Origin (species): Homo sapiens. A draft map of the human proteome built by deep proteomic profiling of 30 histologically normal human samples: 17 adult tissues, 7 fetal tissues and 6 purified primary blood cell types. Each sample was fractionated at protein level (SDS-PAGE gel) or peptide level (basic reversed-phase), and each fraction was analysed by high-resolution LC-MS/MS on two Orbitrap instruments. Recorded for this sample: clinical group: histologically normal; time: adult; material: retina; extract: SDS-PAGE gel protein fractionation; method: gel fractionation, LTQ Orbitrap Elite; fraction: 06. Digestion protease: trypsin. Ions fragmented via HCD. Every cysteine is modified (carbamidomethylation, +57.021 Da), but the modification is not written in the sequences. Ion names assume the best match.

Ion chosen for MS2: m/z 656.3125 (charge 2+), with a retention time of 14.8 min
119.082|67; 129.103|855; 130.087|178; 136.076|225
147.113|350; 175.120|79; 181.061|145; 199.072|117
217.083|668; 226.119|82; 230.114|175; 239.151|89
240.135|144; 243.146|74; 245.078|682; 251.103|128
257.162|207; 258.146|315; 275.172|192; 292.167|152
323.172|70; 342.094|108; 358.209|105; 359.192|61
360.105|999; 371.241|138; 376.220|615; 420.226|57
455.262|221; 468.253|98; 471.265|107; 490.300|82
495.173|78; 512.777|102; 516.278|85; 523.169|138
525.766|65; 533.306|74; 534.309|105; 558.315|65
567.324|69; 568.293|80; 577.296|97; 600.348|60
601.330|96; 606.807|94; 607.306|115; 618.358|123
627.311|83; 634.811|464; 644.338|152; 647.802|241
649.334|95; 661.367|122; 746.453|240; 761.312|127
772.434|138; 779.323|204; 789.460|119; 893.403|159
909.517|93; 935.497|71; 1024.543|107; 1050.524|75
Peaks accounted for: 147.113 -> y1, 275.172 -> y2, 376.220 -> y3, 533.306 -> y4, 661.367 -> y5, 789.460 -> y6, 245.078 -> b2, 360.105 -> b3, 523.169 -> b4, 779.323 -> b6, 129.103 -> y1-H2O, 130.087 -> y1-NH3, 257.162 -> y2-H2O, 258.146 -> y2-NH3, 358.209 -> y3-H2O, 359.192 -> y3-NH3, 516.278 -> y4-NH3, 644.338 -> y5-NH3, 772.434 -> y6-NH3, 935.497 -> y7-NH3, 468.253 -> y7-NH3++, 1050.524 -> y8-NH3, 525.766 -> y8-NH3++, 342.094 -> b3-H2O, 761.312 -> b6-H2O, 217.083 -> a2, 495.173 -> a4, 647.802 -> precursor-NH3++, 230.114 -> internal-TQ, 292.167 -> internal-YK, 420.226 -> internal-YKQ, 136.076 -> Y immonium
Suggested sequence: DEDYKQR[Deamidated]TQK
Confidence: 0.99
Molecular formula: C54H86N16O22; Calculated mass: 1310.6103 Da; Precursor mass error: +0.1 ppm; From protein: Heterogeneous nuclear ribonucleoprotein U (HNRNPU, Q00839); Residues: 610-619; Measured neutral mass: 1310.610 Da; Residues the ladder does not order: D1-E2